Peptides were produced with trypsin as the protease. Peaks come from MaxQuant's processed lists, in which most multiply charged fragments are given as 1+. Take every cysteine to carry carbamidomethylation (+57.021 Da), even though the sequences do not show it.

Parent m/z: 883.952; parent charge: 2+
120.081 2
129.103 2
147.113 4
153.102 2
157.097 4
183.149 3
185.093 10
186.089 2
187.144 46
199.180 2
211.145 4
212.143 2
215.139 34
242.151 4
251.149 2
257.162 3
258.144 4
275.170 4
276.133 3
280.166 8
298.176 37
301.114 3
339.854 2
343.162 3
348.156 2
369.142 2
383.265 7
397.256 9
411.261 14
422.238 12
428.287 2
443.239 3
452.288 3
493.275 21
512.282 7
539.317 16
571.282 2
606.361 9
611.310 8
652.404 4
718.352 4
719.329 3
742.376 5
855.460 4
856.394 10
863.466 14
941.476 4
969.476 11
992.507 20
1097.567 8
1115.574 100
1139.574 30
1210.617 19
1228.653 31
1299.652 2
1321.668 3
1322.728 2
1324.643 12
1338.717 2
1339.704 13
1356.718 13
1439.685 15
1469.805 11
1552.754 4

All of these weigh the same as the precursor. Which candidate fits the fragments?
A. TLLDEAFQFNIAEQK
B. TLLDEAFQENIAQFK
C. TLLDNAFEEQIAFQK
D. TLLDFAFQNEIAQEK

C

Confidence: 99%
Annotation: y1+ +K 147.113, y2+ +Q 275.170, y3+ +F 422.238, y4+ +A 493.275, y5+ +I 606.361, y7+ +EQ 863.466, y8+ +E 992.507, y9+ +F 1139.574, y10+ +A 1210.617, y11+ +N 1324.643, y12+ +D 1439.685, y13+ +L 1552.754, b2+ +TL 215.139, y1-H2O+ 129.103, y2-H2O+ 257.162, y2-NH3+ 258.144, b6-NH3+ 611.310, a2+ 187.144, DNA internal 301.114, LDN internal 343.162, AFE internal 348.156, imm(F) 120.081